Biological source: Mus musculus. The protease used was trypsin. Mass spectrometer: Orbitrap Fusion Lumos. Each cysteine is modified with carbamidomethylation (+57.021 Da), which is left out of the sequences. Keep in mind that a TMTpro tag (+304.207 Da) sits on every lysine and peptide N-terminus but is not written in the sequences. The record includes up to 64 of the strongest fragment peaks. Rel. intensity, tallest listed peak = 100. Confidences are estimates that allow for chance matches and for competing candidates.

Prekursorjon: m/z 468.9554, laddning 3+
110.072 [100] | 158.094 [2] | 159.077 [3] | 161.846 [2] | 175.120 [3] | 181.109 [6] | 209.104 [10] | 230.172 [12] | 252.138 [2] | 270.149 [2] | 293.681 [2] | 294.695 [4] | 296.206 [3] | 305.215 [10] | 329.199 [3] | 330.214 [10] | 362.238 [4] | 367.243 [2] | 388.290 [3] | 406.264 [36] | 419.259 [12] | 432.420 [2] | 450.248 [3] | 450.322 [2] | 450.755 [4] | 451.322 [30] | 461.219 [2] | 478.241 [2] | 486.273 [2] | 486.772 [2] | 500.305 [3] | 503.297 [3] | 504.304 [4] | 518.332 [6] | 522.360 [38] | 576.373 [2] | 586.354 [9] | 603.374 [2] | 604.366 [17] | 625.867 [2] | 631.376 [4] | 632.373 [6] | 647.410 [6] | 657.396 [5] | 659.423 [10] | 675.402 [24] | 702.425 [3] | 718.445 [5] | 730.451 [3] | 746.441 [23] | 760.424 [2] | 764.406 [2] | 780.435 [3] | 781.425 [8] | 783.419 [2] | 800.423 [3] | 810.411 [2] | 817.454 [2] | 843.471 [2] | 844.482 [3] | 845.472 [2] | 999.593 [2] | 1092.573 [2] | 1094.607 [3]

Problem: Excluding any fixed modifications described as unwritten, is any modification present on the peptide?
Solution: No.

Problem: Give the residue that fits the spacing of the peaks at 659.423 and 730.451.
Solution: Taking the difference yields 71.028, in agreement with alanine (A), residue mass 71.037.

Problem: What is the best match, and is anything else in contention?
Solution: TPTAAHAK
Match probability: 99%
Close rivals: none found

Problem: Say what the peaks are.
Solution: 110.07 imm(H), 181.11 internal AH-CO, 209.10 internal AH, 270.15 internal PTA, 305.22 cleaved tag, 330.21 y3^2, 406.26 b1, 451.32 y1, 478.24 internal PTAAH, 500.31 y7^2, 522.36 y2, 576.37 a3, 586.35 b3-H2O, 604.37 b3, 647.41 a4, 657.40 b4-H2O, 659.42 y3, 675.40 b4, 718.45 a5, 730.45 y4, 746.44 b5, 999.59 y7

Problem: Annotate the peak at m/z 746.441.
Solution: m/z 746.441 is b5: the first 5 residues (TPTAA), charge 1+.